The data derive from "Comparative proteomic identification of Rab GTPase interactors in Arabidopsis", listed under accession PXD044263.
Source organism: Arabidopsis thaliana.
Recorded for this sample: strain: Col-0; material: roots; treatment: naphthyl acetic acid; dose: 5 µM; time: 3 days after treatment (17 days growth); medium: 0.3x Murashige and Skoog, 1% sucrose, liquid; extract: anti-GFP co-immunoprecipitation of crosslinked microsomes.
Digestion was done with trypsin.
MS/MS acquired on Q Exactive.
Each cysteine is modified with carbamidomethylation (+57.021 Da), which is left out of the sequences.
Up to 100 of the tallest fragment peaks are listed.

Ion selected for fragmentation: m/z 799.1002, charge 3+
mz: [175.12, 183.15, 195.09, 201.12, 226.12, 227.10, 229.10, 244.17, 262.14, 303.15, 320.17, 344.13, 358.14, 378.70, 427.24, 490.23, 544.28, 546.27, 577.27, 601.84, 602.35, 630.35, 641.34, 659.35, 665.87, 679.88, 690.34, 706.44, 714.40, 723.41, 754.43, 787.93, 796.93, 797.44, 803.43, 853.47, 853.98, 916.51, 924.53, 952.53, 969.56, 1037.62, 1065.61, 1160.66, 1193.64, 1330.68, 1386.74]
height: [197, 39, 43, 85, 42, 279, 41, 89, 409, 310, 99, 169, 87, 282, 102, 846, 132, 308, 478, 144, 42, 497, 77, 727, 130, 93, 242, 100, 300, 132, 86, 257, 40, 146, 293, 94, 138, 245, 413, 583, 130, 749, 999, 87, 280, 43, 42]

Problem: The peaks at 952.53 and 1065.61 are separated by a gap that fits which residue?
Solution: Taking the difference yields 113.08, in agreement with leucine or isoleucine (L/I), residue mass 113.08.

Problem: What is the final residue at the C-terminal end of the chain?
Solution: Lysine, K.

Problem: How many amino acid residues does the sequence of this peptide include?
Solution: 21 residues in total.

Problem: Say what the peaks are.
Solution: {"262.14": "y2", "490.23": "y4", "577.27": "y5", "690.34": "y6", "803.43": "y7", "1193.64": "y11", "1330.68": "y12", "320.17": "b2", "546.27": "b4", "659.35": "b5", "378.70": "b6++", "427.24": "b7++", "952.53": "b8", "1065.61": "b9", "601.84": "b10++", "630.35": "b11++", "679.88": "b12++", "723.41": "b13++", "796.93": "b14++", "853.47": "b15++", "916.51": "y17-H2O++", "303.15": "b2-NH3", "641.34": "b5-H2O", "714.40": "b13-H2O++", "787.93": "b14-H2O++", "924.53": "a8", "1037.62": "a9", "195.09": "int. HG", "201.12": "int. IS", "227.10": "int. PE", "229.10": "int. PM", "344.13": "int. PMD", "853.98": "b15++ iso1"}

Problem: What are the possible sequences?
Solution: YRPELPPVLHGVSFLISPMDK (firm, 99%)

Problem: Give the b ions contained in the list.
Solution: b2, b4, b5, b6, b7, b8, b9, b10, b11, b12, b13, b14 and b15.

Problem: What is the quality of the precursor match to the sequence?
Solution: The theoretical m/z is 799.0996, which gives an error of +0.7 ppm.